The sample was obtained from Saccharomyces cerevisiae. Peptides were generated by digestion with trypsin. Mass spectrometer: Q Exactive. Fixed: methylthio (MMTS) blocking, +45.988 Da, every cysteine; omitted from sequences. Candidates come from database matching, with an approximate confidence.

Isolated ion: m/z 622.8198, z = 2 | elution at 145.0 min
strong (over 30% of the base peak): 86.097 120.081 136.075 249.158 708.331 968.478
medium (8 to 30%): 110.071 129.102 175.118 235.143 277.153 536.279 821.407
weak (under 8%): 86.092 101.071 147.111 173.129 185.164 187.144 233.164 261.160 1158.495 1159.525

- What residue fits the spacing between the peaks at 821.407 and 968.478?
  The gap amounts to 147.071; the matching residue is phenylalanine (F) at residue mass 147.068.

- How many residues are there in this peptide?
  10 residues.

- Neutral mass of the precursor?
  1243.625 Da, where the mass equals 2 times (m/z − 1.00728).

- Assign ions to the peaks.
  imm. L/I 86.097 | imm. F 120.081 | imm. Y 136.075 | y1 175.118 | int. IF-CO 233.164 | a2 249.158 | int. IF 261.160 | b2 277.153 | y4 536.279 | y6 708.331 | y7 821.407 | y8 968.478

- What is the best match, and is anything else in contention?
  YIFLGDFVDR (prob. 0.99)

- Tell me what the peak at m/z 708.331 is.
  Ion: y6. m/z: 708.331. Corresponds to the last 6 residues (GDFVDR), charge 1+.

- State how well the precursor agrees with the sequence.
  The theoretical m/z is 622.8191, which gives an error of +1.1 ppm.